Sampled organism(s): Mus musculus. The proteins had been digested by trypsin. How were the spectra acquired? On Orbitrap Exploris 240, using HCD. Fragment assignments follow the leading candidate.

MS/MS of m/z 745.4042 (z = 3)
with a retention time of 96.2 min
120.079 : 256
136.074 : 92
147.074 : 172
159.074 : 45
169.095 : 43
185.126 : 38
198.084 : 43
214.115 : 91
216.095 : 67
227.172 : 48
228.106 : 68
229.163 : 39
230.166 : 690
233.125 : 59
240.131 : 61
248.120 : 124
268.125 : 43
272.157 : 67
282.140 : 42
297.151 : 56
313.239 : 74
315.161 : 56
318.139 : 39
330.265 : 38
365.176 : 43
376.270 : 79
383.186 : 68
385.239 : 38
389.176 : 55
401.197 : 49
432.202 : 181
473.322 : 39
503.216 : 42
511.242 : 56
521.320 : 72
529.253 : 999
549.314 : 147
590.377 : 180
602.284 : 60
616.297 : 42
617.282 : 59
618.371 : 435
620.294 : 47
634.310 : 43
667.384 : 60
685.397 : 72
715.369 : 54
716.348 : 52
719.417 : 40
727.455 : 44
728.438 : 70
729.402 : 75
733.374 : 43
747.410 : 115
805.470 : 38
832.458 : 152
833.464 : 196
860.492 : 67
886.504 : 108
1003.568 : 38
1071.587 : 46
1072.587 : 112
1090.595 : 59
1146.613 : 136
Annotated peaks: y1 147.074; y2 248.120; y4 432.202; y5 529.253; y6 886.504; y8 1146.613; b2 214.115; b3 315.161; b6 620.294; b7 733.374; y5-H2O 511.242; b3-H2O 297.151; b6-H2O 602.284; b7-H2O 715.369; b7-NH3 716.348; internal SAL 272.157; internal PPS 282.140; internal PPST 383.186; internal SALL 385.239; internal PYK(tmt) 618.371; internal EPYK(tmt) 747.410; imm. F 120.079; imm. Y 136.074; cleaved tag 230.166
Putative peptide: VNTFSALLLEPYK(tmt)PPSTQ, 99%
Modifications: a TMT 6/10/11-plex tag on K13; Molecular formula: C101[13C]4H165N22[15N]O30; Monoisotopic mass: 2233.2197 Da; Error: -12.9 ppm; Matched intensity: 61%; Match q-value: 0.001; Protein: ATPase GET3 (Get3, O54984); Precursor neutral mass: 2233.191 Da; Order not fixed by the main ion series: V1-N2, F4-A6, L8-E10, P11-Y12, P15-S16